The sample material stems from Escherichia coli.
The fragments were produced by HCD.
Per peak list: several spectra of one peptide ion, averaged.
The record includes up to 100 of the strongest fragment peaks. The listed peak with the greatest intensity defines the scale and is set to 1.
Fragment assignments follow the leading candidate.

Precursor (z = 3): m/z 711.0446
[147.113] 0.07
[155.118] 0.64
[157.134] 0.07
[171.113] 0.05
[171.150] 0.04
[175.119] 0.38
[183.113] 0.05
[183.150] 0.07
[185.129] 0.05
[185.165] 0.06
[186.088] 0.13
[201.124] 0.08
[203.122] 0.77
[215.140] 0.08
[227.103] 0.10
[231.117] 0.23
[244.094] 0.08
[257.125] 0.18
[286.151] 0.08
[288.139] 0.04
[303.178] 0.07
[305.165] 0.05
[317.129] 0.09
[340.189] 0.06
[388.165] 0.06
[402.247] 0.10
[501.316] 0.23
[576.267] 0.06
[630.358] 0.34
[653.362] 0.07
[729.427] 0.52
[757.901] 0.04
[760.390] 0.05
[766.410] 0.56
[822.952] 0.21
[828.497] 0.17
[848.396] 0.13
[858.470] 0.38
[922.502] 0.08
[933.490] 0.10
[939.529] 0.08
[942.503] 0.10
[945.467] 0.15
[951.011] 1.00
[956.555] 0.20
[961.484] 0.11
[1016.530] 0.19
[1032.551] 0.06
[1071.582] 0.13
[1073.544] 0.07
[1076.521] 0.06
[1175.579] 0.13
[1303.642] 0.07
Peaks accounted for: y(1) 175.119 | y(2) 303.178 | y(3) 402.247 | y(4) 501.316 | y(5) 630.358 | y(6) 729.427 | y(7) 828.497 | y(8) 956.555 | y(9) 1071.582 | y(13)++ 766.410 | y(14)++ 822.952 | y(15)++ 858.470 | y(16)++ 922.502 | y(17)++ 951.011 | y(18)++ 1016.530 | b(2) 231.117 | b(3) 288.139 | b(8) 848.396 | b(9) 961.484 | b(11) 1175.579 | b(12) 1303.642 | y(2)-NH3 286.151 | y(8)-NH3 939.529 | y(13)-NH3++ 757.901 | y(17)-NH3++ 942.503 | a(2) 203.122 | a(9) 933.490 | int AL-CO 157.134 | int AL 185.129 | int GQ 186.088 | int DQ 244.094 | int GQA 257.125 | int MGQ 317.129 | int MGQA 388.165 | int PE(na)LVD 576.267
Putative peptide: VMGQALPELVDQVVEVVQR with a sodium ion in place of a proton (+21.982 Da); the site is not settled
How sure: 0.99
Source protein: UPF0250 protein YbeD (ybeD, P0A8J4) | Location: 19-37